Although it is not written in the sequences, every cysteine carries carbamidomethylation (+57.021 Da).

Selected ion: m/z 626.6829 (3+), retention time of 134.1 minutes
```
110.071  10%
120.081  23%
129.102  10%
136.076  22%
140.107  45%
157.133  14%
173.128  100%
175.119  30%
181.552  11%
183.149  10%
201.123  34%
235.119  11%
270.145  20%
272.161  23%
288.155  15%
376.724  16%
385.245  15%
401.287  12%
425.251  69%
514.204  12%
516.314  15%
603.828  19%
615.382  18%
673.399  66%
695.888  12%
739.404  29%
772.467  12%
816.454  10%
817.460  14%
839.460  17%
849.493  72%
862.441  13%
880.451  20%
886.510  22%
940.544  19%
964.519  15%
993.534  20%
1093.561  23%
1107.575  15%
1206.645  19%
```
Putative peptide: SLSLSK[+56.0262]LEDPHVDIIR (0.90)
Modifications: propionylation on K6; Mass error: +0.6 ppm; Backbone bonds with an ion: 13 of 15; Taxon: Homo sapiens; Neutral mass: 1877.027 Da
Explained peaks:
```
110.071  10% <imm H>
120.081  23% <?>
129.102  10% <?>
136.076  22% <?>
140.107  45% <?>
157.133  14% <?>
173.128  100% <a(2)>
175.119  30% <y(1)>
181.552  11% <?>
183.149  10% <?>
201.123  34% <b(2)>
235.119  11% <PH internal>
270.145  20% <b(3)-H2O>
272.161  23% <SK[+56.0262] internal>
288.155  15% <b(3)>
376.724  16% <y(6)(2+)>
385.245  15% <LSK[+56.0262] internal>
401.287  12% <y(3)>
425.251  69% <y(7)(2+)>
514.204  12% <?>
516.314  15% <y(4)>
603.828  19% <y(10)(2+)>
615.382  18% <y(5)>
673.399  66% <?>
695.888  12% <y(11)(2+)>
739.404  29% <y(12)(2+)>
772.467  12% <?>
816.454  10% <?>
817.460  14% <?>
839.460  17% <y(14)(2+)>
849.493  72% <y(7)>
862.441  13% <?>
880.451  20% <?>
886.510  22% <?>
940.544  19% <?>
964.519  15% <y(8)>
993.534  20% <?>
1093.561  23% <y(9)>
1107.575  15% <?>
1206.645  19% <y(10)>
```

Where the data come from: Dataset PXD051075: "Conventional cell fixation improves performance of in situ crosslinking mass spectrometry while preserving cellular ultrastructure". The study's record names Escherichia coli and Homo sapiens. The study tests whether pre-fixing cells with 4% formaldehyde, optionally followed by Triton X-100 permeabilization, preserves cell structure and improves in situ protein labeling and crosslinking for crosslinking mass spectrometry. These runs are monovalent NHS-ester labeling experiments in A549 lung carcinoma cells, comparing live cells with formaldehyde-fixed and fixed plus permeabilized cells, to measure the percent of the proteome labeled. Experimental condition: strain: A549; material: cells; treatment: 4% formaldehyde fixation; dose: 1 mM labeling reagent; time: 30 min labeling; medium: Ham's F-12K with 10% FBS. Proteins were cut into peptides with trypsin. The peptide ions were fragmented by HCD; the mass spectrometer was Orbitrap Eclipse.